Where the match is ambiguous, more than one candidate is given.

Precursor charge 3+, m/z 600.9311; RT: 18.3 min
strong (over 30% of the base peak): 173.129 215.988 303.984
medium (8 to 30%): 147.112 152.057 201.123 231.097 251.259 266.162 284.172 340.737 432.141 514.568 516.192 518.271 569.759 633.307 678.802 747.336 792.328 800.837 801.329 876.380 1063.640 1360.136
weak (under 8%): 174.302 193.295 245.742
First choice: SLDEHTNQENDAYHK
Match probability: 99%
Formula: C74H109N23O30
Monoisotopic mass: 1799.7711 Da
Mass error: +0.2 ppm
Share of listed intensity explained: 48%
Bonds covered: 8 of 14
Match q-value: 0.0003
Protein: GTP-binding protein 10 (GTPBP10, Q3MHG6)
Position in protein: 342-356
Species: Bos taurus
Explained peaks:
- 173.129: a2
- 800.837: y13^2
- 201.123: b2
- 792.328: y13-NH3^2
- 284.172: y2
- 876.380: y7
- 747.336: y6
- 266.162: y2-H2O
- 518.271: y4
- 147.112: y1
- 678.802: y11^2
- 633.307: y5

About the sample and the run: The sample originates from Bos taurus. Recorded for this sample: material: testes parenchyma. The digestion used trypsin. Measured on Q Exactive (HCD).